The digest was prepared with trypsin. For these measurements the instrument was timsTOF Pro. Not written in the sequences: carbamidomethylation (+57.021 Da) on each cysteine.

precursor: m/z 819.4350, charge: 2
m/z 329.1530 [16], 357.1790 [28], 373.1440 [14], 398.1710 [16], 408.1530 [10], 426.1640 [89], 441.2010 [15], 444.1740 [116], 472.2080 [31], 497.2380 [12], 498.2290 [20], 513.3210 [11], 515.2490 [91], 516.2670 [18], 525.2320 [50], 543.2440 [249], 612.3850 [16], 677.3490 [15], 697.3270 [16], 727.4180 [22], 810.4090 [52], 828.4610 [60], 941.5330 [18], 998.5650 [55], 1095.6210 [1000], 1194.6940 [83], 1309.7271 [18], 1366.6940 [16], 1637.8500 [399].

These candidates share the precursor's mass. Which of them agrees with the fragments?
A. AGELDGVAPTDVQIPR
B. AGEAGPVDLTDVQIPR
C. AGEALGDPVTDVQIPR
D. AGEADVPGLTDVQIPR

Final answer: D, AGEADVPGLTDVQIPR. For the b and y ions, the match counts are 8 for A, 9 for B, 7 for C and 14 for D.

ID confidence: 99%
Explained peaks: y4 at 513.3210, y5 at 612.3850, y6 at 727.4180, y7 at 828.4610, y8 at 941.5330, y9 at 998.5650, y10 at 1095.6210, y11 at 1194.6940, y12 at 1309.7271, b4 at 329.1530, b5 at 444.1740, b6 at 543.2440, b8 at 697.3270, b9 at 810.4090, b14 at 1366.6940, b5-H2O at 426.1640, b6-H2O at 525.2320, a6 at 515.2490, parent at 1637.8500